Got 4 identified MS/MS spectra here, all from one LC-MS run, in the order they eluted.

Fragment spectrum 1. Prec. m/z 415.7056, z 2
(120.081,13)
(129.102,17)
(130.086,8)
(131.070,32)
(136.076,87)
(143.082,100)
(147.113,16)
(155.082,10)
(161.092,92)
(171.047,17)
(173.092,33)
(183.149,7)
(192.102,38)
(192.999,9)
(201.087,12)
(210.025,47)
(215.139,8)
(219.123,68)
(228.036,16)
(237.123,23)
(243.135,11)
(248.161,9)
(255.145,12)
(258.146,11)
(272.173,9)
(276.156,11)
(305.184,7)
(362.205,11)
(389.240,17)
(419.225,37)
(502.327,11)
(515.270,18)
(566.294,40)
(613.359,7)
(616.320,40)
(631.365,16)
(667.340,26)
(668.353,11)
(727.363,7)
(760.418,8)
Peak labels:
147.113  y1 +K
248.161  y2 +T
305.184  y3 +G
362.205  y4 +G
419.225  y5 +G
566.294  y6 +F
667.340  y7 +T
129.102  y1-H2O
130.086  y1-NH3
173.092  y4-NH3²⁺
237.123  a2
120.081  imm F
136.076  imm Y
Suggested sequence: YTFGGGTK (prob. 99%)
Chemical formula: C38H55N9O12
Monoisotopic mass: 829.3970 Da
Order not fixed by the main ion series: none

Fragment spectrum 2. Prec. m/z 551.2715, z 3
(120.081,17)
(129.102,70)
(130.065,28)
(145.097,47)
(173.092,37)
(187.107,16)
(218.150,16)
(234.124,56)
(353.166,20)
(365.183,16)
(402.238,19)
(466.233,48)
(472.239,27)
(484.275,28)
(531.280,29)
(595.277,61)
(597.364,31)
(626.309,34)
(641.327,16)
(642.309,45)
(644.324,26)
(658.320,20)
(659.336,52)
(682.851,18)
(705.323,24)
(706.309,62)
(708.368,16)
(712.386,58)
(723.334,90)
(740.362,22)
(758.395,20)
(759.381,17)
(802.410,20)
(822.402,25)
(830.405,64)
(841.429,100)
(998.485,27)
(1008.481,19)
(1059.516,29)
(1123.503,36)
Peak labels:
218.150  y2 +AK
365.183  y3 +M(+15.99)
466.233  y4 +T
595.277  y5 +E
723.334  y6 +Q
822.402  y7 +V
1008.481  y8 +W
1123.503  y9 +D
626.309  y10²⁺ +K
682.851  y11²⁺ +L
740.362  y12²⁺ +D
173.092  b2 +AT
644.324  b6
830.405  b7 +W
129.102  y1-H2O
402.238  y4-CH4SO
531.280  y5-CH4SO
659.336  y6-CH4SO
705.323  y6-H2O
706.309  y6-NH3
353.166  y6-H2O²⁺
1059.516  y9-CH4SO
145.097  a2
802.410  a7
472.239  internal-DLKD
Suggested sequence: ATDLKDWVQETM(+15.99)AK (prob. 99%)
Chemical formula: C71H114N18O25S
Monoisotopic mass: 1650.7923 Da
Order not fixed by the main ion series: A1-T2, A13-K14

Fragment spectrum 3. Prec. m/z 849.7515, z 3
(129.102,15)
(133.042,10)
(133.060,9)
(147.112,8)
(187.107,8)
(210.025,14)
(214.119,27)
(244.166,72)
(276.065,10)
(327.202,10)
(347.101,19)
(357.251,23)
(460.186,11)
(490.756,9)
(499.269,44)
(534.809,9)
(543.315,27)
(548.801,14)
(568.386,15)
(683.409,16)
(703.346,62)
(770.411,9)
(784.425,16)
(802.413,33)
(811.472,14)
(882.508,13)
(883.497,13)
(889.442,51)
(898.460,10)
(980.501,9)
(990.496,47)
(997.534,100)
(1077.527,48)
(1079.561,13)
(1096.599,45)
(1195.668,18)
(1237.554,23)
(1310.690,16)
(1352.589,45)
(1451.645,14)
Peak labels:
147.112  y1 +K
244.166  y2 +P
357.251  y3 +L
543.315  y5 +GE
703.346  y6 +C(+57.02)
802.413  y7 +V
889.442  y8 +S
990.496  y9 +T
1077.527  y10 +S
1237.554  y11 +C(+57.02)
1352.589  y12 +D
1451.645  y13 +V
214.119  b2 +VN
327.202  b3 +L
568.386  b5 +KL
683.409  b6 +D
811.472  b7 +Q
882.508  b8 +A
997.534  b9 +D
499.269  b9²⁺
1096.599  b10 +V
548.801  b10²⁺
1195.668  b11 +V
1310.690  b12 +D
129.102  y1-H2O
980.501  b9-NH3
490.756  b9-NH3²⁺
1079.561  b10-NH3
187.107  internal-SV
276.065  internal-DC(+57.02)
347.101  internal-C(+57.02)GE
460.186  internal-C(+57.02)GEL
133.042  imm C(cam)
Suggested sequence: VNLKLDQADVVDC(+57.02)STSVC(+57.02)GELPK (prob. 99%)
Chemical formula: C106H179N29O39S2
Monoisotopic mass: 2546.2356 Da
Order not fixed by the main ion series: V1-N2, K4-L5, G19-E20

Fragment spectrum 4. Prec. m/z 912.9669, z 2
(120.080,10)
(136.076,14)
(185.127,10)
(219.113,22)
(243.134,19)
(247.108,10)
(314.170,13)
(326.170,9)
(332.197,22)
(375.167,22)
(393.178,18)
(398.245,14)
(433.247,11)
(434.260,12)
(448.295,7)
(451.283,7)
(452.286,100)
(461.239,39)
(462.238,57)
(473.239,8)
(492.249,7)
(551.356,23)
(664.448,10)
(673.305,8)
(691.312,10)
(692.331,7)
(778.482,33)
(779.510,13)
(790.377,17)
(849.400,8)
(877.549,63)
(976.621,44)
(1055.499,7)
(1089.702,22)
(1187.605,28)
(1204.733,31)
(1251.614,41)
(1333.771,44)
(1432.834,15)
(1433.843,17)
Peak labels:
462.238  y4
1055.499  y9
1251.614  y11 +PV
219.113  b2 +FA
332.197  b3 +L
461.239  b4 +E
1187.605  y11-CH4SO
433.247  a4
314.170  internal-ALE
326.170  internal-PVE
473.239  internal-PVEF
691.312  internal-PVEFSM
120.080  imm F
Suggested sequence: FALEIPVEFSMVPM(+15.99)AK (prob. 90%)
Chemical formula: C85H133N17O23S2
Monoisotopic mass: 1823.9202 Da
Order not fixed by the main ion series: F1-A2, P6-V7, E8-V12, P13-K16

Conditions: Proteins were digested with trypsin. The mass spectrometer used was Orbitrap Fusion, with HCD as the fragmentation method.